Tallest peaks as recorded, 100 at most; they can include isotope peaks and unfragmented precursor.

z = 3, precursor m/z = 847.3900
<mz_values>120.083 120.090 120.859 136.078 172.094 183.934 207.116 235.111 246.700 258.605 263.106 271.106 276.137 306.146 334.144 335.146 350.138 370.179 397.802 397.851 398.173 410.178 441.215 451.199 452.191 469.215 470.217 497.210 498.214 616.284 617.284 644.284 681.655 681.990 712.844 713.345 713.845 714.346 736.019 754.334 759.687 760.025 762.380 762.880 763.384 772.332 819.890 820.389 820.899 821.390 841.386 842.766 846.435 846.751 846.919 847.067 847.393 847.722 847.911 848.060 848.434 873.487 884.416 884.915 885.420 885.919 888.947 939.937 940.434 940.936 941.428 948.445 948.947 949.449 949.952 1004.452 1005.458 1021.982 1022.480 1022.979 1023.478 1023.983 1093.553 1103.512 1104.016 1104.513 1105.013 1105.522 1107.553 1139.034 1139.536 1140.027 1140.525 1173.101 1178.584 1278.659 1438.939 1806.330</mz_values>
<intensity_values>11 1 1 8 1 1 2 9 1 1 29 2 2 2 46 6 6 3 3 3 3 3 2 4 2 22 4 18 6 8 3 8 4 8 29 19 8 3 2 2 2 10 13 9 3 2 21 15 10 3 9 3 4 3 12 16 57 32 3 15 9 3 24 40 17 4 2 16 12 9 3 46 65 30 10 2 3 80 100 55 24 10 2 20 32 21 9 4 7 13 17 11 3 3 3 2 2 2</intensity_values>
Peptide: FDAYFQEDVPM(ox)STEEQYRIR
Assignment confidence: fairly high, 90%
Modified residues: oxidation on M11; Monoisotopic mass: 2539.1326 Da; Explained intensity: 47%; Backbone bonds with an ion: 5 of 19; Protein's organism: Homo sapiens; Order not shown by the fragments: F1-D2, E7-R20
Ions assigned:
884.915	y14++
948.947	y15++
1104.016	y17++
760.025	y18+++
263.106	b2
334.144	b3
497.210	b4
644.284	b5
772.332	b6
939.937	y15-H2O++
754.334	b6-H2O
235.111	a2
306.146	a3
469.215	a4
616.284	a5
841.386	parent-H2O+++
847.393	parent+++
276.137	internal FQ
350.138	internal DAY
120.083	immonium F
136.078	immonium Y
335.146	b3 13C
470.217	a4 13C
498.214	b4 13C
617.284	a5 13C
847.722	parent+++ 13C
848.060	parent+++ 13C2
885.420	y14++ 13C
885.919	y14++ 13C2
940.434	y15-H2O++ 13C
940.936	y15-H2O++ 13C2
949.449	y15++ 13C
949.952	y15++ 13C2
1104.513	y17++ 13C
1105.013	y17++ 13C2
1105.522	y17++ 13C3

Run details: Sample origin: Homo sapiens. The protease here was trypsin. Note that fragmentation was by HCD.